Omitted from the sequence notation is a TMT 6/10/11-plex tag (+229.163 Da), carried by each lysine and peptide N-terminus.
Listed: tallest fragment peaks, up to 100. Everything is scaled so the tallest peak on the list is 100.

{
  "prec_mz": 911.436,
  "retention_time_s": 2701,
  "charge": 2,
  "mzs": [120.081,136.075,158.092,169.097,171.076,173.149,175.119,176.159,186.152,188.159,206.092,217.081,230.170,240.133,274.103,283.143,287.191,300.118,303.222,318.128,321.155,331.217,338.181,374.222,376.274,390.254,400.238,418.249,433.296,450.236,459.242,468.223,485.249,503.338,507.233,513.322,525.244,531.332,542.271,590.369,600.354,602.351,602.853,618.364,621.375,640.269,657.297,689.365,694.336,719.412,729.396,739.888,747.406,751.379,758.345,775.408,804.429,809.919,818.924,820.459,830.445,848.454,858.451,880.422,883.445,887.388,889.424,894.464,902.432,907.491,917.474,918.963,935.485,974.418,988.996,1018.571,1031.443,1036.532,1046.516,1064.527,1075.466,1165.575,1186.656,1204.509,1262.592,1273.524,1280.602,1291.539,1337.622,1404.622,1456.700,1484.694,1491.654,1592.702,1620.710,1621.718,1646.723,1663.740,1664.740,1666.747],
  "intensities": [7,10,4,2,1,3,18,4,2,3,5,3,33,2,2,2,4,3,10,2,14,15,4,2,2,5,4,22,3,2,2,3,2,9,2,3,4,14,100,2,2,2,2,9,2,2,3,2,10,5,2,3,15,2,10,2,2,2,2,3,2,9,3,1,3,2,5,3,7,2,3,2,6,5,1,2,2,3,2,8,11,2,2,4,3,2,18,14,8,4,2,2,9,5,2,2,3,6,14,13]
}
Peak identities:
mz,ion
120.081,imm F
136.075,imm Y
158.092,y1-NH3
175.119,y1
217.081,int(SE)
230.170,whole tag
274.103,int(TDG)
300.118,int(SET-H2O)
303.222,a1
318.128,int(SET)
321.155,y2-NH3
331.217,b1
338.181,y2
390.254,a2
400.238,b2-H2O
418.249,b2
468.223,y3-NH3
485.249,y3
503.338,a3
513.322,b3-H2O
525.244,y4-NH3
531.332,b3
542.271,y4
590.369,a4
600.354,b4-H2O
618.364,b4
640.269,y5-NH3
657.297,y5
719.412,a5
729.396,b5-H2O
747.406,b5
758.345,y6
820.459,a6
830.445,b6-H2O
848.454,b6
887.388,y7
902.432,precursor-H2O++
907.491,a7
917.474,b7-H2O
935.485,b7
974.418,y8
1036.532,a8
1046.516,b8-H2O
1064.527,b8
1075.466,y9
1165.575,b9
1204.509,y10
1262.592,b10-H2O
1273.524,y11-H2O
1280.602,b10
1291.539,y11
1337.622,b11
1404.622,y12
1456.700,a12
1484.694,b12
1491.654,y13
Peptide matches:
- TSISETSETDGFYR (99%)
Modifications: only the fixed ones; Formula: C75[13C]4H121N18[15N]O30; Backbone bonds with an ion: 13 of 13; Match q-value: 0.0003; Order taken from the database: none

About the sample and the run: The analysed material came from Drosophila melanogaster. Experimental condition: run type: fraction series; strain: w1118; material: thorax (skeletal muscle), male; mixed conditions: age 1 week and 8 weeks; fraction: 3. Enzyme: trypsin. The fragmentation method was HCD, and the measurements were made on Orbitrap Fusion.